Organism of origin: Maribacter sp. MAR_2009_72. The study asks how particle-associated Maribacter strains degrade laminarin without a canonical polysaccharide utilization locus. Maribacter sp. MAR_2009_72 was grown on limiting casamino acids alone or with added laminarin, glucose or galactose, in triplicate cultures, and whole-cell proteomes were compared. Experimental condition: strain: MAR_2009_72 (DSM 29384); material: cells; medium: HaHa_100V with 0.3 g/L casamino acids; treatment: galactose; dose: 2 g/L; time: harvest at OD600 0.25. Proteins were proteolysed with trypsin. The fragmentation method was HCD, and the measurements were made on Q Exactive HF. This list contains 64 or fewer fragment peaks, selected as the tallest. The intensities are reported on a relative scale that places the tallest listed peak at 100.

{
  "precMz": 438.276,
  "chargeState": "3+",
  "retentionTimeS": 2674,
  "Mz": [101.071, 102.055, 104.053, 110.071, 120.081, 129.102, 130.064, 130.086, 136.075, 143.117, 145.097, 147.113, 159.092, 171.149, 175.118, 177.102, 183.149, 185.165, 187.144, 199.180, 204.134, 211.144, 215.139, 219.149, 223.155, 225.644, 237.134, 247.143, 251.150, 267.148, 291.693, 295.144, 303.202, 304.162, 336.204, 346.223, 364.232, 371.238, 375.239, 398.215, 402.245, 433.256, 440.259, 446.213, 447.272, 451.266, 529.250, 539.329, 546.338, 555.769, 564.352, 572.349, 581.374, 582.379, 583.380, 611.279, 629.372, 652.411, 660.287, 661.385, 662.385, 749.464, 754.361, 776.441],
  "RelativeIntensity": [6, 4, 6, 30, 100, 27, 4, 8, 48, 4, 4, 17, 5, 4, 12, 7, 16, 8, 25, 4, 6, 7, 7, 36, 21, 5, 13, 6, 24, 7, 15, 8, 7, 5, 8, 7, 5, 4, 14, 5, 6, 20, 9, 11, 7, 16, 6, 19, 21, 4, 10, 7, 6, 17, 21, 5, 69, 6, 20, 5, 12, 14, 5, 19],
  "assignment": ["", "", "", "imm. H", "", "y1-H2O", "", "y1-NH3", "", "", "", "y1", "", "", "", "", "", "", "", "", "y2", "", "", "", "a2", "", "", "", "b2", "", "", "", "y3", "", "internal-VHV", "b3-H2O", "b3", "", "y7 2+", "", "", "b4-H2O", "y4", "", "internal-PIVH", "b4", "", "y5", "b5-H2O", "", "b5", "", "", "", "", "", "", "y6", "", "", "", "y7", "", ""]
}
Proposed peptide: HILSIPIVHVGK
Match confidence: 0.99
PTMs: none
Elemental formula: C62H105N17O14
Cleavages seen: 10 of 11
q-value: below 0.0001
Observed mass: 1311.806 Da
Order not fixed by the main ion series: H1-I2
Likely interfering peptide: VFGGILNR, charge 2, m/z 438.26; its peaks: y1 175.118, b2 247.143, b3 304.162, y3 402.245, y5 572.349, y6 629.372, y7 776.441